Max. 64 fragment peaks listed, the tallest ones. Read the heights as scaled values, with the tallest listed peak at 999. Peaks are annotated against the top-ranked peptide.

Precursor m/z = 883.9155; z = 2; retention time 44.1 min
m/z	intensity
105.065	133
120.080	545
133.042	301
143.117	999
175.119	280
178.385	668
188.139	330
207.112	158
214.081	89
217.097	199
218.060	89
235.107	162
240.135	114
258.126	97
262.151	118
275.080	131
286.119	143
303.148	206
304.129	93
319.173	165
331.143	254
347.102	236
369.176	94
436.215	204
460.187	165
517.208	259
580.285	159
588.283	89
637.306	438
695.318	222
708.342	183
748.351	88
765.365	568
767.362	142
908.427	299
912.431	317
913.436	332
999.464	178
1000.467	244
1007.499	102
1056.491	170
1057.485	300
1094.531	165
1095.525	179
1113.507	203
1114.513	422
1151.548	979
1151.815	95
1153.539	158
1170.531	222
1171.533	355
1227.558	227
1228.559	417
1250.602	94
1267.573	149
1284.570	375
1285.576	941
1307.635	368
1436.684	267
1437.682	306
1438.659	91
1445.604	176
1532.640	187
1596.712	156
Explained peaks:
immonium C(cam) 133.04
a(1) 143.12
y(1) 175.12
y(2) 262.15
a(2) 303.15
b(2) 331.14
internal C(cam)EG 347.10
y(4) 436.22
b(3) 460.19
b(4) 517.21
y(6) 695.32
y(8) 908.43
y(9) 1007.50
y(10) 1094.53
y(10) M+1 1095.53
y(11) 1151.55
y(13) 1307.64
y(14) 1436.68
y(14) M+1 1437.68
y(15) 1596.71
Rank 1: (cam)-LC(cam)EGVGSVNVC(cam)VSSSR
ID confidence: highly likely, 85%
Other candidates: none close
Formula: C69H119N23O27S2
Precursor error: +4.4 ppm
Matched intensity: 37%
Cleavages seen: 12 of 15

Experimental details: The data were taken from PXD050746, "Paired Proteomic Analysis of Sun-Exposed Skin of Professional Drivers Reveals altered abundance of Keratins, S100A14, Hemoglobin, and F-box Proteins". Sample organism: Homo sapiens. Sample conditions: material: facial skin (microdermabrasion sample). The protease used was trypsin. Data were collected with HCD fragmentation on Orbitrap Fusion Lumos.